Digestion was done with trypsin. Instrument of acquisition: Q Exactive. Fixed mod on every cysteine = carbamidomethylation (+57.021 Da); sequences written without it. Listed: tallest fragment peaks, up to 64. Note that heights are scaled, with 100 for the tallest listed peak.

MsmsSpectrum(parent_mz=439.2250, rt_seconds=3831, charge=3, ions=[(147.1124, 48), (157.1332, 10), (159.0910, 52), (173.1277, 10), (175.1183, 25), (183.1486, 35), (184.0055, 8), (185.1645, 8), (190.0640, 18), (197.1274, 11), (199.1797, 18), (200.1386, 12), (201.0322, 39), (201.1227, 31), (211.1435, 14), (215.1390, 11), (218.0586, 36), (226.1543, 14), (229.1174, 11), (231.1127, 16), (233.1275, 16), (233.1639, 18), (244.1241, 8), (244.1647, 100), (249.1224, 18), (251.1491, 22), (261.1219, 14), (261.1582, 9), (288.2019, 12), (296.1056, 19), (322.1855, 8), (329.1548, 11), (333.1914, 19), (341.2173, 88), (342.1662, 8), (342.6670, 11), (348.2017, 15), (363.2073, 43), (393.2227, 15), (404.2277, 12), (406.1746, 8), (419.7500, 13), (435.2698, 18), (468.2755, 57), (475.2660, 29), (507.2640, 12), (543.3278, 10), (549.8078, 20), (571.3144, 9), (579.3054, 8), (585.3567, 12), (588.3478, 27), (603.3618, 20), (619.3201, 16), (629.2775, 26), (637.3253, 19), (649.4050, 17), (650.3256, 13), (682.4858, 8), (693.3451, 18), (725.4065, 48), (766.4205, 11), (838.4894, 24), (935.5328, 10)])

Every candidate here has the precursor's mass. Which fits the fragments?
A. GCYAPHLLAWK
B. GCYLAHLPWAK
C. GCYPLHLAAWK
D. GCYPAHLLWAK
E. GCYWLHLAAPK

The answer is C.

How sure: confident, 99%
Explained peaks: 147.1124 is y1, 159.0910 is immonium W, 190.0640 is a2, 218.0586 is b2, 322.1855 is internal-HLA, 333.1914 is y2, 348.2017 is internal-PLH, 363.2073 is y6^2+, 393.2227 is internal-HLAA, 404.2277 is y3, 419.7500 is y7^2+, 435.2698 is internal-LHLA, 468.2755 is y8^2+, 475.2660 is y4, 549.8078 is y9^2+, 588.3478 is y5, 603.3618 is internal-PLHLAA, 725.4065 is y6, 838.4894 is y7